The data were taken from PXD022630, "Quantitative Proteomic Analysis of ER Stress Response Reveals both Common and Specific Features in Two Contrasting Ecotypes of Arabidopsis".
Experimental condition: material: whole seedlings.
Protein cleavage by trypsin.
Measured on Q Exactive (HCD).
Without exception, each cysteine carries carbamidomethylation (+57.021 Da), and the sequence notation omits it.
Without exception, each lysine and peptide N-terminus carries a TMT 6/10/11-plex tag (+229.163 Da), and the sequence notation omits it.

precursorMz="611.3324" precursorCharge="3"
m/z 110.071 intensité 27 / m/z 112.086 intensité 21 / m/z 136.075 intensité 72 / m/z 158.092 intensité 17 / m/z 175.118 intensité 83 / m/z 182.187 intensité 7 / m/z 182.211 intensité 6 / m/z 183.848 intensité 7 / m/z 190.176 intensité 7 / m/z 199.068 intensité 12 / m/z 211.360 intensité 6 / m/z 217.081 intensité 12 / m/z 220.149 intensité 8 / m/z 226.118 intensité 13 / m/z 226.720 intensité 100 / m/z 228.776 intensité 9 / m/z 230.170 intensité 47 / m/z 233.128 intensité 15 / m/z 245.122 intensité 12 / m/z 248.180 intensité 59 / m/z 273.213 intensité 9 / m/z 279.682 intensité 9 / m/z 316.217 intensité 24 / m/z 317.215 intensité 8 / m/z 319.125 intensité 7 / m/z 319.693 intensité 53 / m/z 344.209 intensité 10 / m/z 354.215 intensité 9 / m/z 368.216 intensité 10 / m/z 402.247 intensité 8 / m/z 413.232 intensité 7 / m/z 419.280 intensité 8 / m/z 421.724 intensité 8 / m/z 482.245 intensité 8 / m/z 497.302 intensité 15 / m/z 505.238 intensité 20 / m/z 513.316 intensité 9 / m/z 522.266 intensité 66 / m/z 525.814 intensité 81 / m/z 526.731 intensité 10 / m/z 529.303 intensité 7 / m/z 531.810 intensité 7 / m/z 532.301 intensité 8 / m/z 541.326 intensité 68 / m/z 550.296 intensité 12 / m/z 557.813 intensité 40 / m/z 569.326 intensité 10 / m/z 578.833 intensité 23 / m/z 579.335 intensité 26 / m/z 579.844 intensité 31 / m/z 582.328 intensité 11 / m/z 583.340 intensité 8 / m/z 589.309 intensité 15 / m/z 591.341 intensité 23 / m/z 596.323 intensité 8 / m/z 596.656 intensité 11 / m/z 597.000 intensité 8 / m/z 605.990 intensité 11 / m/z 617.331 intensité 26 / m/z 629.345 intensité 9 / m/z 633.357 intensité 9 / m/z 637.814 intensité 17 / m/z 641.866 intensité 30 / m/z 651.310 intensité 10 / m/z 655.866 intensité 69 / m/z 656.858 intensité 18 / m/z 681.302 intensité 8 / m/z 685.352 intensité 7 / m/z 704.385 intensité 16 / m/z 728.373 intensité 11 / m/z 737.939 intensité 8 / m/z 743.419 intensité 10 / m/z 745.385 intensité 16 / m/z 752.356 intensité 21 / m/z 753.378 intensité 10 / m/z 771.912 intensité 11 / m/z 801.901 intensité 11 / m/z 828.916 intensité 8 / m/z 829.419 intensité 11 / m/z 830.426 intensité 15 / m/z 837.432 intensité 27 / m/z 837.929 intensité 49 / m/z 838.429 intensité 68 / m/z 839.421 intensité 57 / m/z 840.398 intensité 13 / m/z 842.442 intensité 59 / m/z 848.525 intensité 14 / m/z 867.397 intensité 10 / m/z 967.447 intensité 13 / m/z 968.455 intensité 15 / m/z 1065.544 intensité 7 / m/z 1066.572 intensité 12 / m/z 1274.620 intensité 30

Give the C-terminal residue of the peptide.
Residue: arginine (R).

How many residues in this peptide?
Length: 14 residues.

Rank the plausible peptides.
ATRPPLQSTEPYSR
Estimated confidence: very strong, 99%

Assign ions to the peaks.
175.118: y(1); 522.266: y(4); 651.310: y(5); 752.356: y(6); 967.447: y(8); 589.309: y(10)²⁺; 1274.620: y(11); 637.814: y(11)²⁺; 402.247: b(2); 279.682: b(3)²⁺; 497.302: b(7)²⁺; 591.341: b(9)²⁺; 655.866: b(10)²⁺; 704.385: b(11)²⁺; 829.419: b(13)²⁺; 158.092: y(1)-NH3; 245.122: y(2)-NH3; 505.238: y(4)-NH3; 541.326: b(3)-NH3; 319.693: b(4)-NH3²⁺; 368.216: b(5)-NH3²⁺; 848.525: b(6)-NH3; 531.810: b(8)-H2O²⁺; 532.301: b(8)-NH3²⁺; 582.328: b(9)-H2O²⁺; 273.213: a(1); 112.086: R-NH3 immonium; 136.075: Y immonium; 230.170: tag ion; 968.455: y(8) isotope

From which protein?
Dolichyl-diphosphooligosaccharide--protein glycosyltransferase subunit 2 (RPN2, Q93Z16), residues 559 to 572; number of other genes with the same peptide: 5.

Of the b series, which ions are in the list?
b2, b3, b7, b9, b10, b11 and b13.

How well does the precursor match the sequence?
The computed m/z is 611.3336; the error is therefore -2.0 ppm.

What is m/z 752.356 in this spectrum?
What appears at m/z 752.356 is y(6), namely the last 6 residues (TEPYSR), charge 1+.